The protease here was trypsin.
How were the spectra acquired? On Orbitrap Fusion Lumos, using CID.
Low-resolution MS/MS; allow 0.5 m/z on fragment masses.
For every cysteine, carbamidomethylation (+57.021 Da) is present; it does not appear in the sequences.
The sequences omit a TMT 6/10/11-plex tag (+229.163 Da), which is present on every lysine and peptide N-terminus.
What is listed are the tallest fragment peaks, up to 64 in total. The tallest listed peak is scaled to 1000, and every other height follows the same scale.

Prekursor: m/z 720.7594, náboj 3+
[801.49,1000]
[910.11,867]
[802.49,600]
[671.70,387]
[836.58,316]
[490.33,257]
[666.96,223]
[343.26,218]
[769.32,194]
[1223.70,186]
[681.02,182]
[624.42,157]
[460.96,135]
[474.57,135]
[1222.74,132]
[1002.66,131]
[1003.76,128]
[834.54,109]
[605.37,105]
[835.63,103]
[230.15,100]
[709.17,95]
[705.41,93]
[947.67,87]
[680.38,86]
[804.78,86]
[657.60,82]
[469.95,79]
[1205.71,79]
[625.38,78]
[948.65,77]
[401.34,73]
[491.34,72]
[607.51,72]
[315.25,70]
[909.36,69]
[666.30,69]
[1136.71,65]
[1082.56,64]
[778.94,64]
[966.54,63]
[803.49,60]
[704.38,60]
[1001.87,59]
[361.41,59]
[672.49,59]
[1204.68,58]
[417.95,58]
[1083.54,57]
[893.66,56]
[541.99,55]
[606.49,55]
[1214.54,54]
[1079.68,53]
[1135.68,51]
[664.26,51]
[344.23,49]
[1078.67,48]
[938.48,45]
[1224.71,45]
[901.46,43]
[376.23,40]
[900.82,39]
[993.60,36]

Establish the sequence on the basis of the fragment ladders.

From precursor m/z 720.7594 and charge 3+, the neutral mass comes to 2159.256 Da.

y series, reading in from the C-terminus, initial value water plus a proton (19.018):
y1 376.23: +357.21 = K(+229.16)
y2 490.33: +114.10 = N
y3 605.37: +115.04 = D
y4 704.38: +99.01 = V
y5 801.49: +97.11 = P
y6 938.48: +136.99 = H
y8 1082.56: +144.08 = possibly G + S (order not shown)
Delta (MH+ - last y): 1077.70 = an unread stretch

b ladder from the N-terminus, baseline proton = 1.007:
b1 343.26: +342.25 = L/I with the terminal +229.16
b(n) 624.42: +281.16 = an unread stretch
b(n) 834.54: +210.12 = possibly L/I + P (order not shown)
b(n) 947.67: +113.13 = L/I
b(n) 1078.67: +131.00 = M
b(n) 1135.68: +57.01 = G
b(n) 1222.74: +87.06 = S

Sequence with mass gaps: L[281.16 Da][210.12 Da]LMGSHPVDNK. Leu and Ile weigh the same, so both are written L.

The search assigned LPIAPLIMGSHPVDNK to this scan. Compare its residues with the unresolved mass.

PIA weighs 281.174, for the gap of 281.16.
PL weighs 210.137, for the gap of 210.12.
Peptide mass: 2159.254 Da (calculated).

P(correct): 0.99
Annotated peaks:
* 801.49 = y5
* 802.49 = y5 iso1
* 671.70 = b11-H2O++
* 490.33 = y2
* 343.26 = b1
* 769.32 = y12++ or b13-H2O++
* 624.42 = b4
* 474.57 = b7++ or y11-H2O+++
* 1222.74 = b10
* 834.54 = b6
* 605.37 = y3
* 947.67 = b7
* 680.38 = b11++
* 804.78 = y13++
* 469.95 = y6++
* 625.38 = b4 iso1
* 401.34 = y5++
* 491.34 = y2 iso1
* 315.25 = a1
* 1082.56 = y8
* 704.38 = y4
* 541.99 = y8++
* 1135.68 = b9
* 1078.67 = b8
* 938.48 = y6
* 376.23 = y1